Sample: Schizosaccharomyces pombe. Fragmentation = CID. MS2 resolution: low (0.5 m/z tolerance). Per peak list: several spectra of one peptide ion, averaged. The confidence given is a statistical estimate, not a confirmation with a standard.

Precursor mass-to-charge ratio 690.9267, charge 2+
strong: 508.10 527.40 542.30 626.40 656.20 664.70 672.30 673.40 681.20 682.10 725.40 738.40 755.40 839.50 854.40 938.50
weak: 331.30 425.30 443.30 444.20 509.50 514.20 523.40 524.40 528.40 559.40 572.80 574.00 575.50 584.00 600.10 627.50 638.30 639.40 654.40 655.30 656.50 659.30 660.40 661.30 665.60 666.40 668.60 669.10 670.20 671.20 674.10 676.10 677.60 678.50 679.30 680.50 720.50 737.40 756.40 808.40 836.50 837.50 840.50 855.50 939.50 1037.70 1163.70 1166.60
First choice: LTEVVNVVPVIAK (0.99)
Chemical formula: C64H113N15O18; Calculated mass: 1379.8388 Da; Bond coverage: 9 of 12; Protein match: Septin homolog spn2 (spn2, Q09116); Species: Schizosaccharomyces pombe; Order not shown by the fragments: L1-T2, P9-V10, A12-K13
Labelled peaks: y6 = 626.40 | y8 = 839.50 | y5 = 527.40 | y9 = 938.50 | p-H2O++ = 682.10 | b7 = 755.40 | b8 = 854.40 | b7-NH3 = 738.40 | y7 = 725.40 | b6 = 656.20 | b5 = 542.30 | b7-H2O = 737.40 | b8-H2O = 836.50 | b5-H2O = 524.40 | y8 iso1 = 840.50 | y6 iso1 = 627.50 | b4 = 443.30 | b6-NH3 = 639.40 | y10 = 1037.70 | b11 = 1163.70 | y9 iso1 = 939.50 | y11 = 1166.60 | y11++ = 584.00 | b6-H2O = 638.30 | b7 iso1 = 756.40 | y5 iso1 = 528.40 | b8 iso1 = 855.50 | a5 = 514.20 | y3 = 331.30 | b4-H2O = 425.30